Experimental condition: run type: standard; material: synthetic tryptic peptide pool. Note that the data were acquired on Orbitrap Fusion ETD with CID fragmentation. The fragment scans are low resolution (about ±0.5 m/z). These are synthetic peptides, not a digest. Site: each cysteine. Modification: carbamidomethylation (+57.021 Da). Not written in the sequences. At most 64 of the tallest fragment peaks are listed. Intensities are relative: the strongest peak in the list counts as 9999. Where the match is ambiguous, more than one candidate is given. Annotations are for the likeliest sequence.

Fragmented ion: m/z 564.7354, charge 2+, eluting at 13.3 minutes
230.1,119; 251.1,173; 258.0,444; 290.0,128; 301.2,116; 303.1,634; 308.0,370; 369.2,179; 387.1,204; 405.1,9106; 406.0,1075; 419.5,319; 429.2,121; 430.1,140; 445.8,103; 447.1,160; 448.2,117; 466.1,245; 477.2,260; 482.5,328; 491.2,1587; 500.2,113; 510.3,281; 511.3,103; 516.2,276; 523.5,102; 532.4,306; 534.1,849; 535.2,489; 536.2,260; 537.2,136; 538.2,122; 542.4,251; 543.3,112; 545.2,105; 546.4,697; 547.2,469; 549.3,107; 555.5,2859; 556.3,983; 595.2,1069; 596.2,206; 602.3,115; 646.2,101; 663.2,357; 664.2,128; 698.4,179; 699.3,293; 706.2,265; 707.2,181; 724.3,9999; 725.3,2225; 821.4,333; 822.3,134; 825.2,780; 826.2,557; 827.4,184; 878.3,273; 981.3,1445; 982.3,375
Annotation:
  308.0 y2 +CE
  405.1 y3 +P
  534.1 y4 +E
  663.2 y5 +E
  878.3 y7 +SQ
  466.1 b4
  595.2 b5 +E
  724.3 b6 +E
  821.4 b7 +P
  981.3 b8 +C
  491.2 b8^2
  387.1 y3-18
  516.2 y4-18
  706.2 b6-18
  555.5 precursor-18^2
  406.0 y3 iso1
  596.2 b5 iso1
  664.2 y5 iso1
  725.3 b6 iso1
  822.3 b7 iso1
  982.3 b8 iso1
Hits: {"IHSQEEPCE": "high, 99%"}
Calculated mass: 1127.4553 Da; Mass error: +0.8 ppm; Backbone bonds with an ion: 6 of 8; Order not fixed by the main ion series: I1-H2, S3-Q4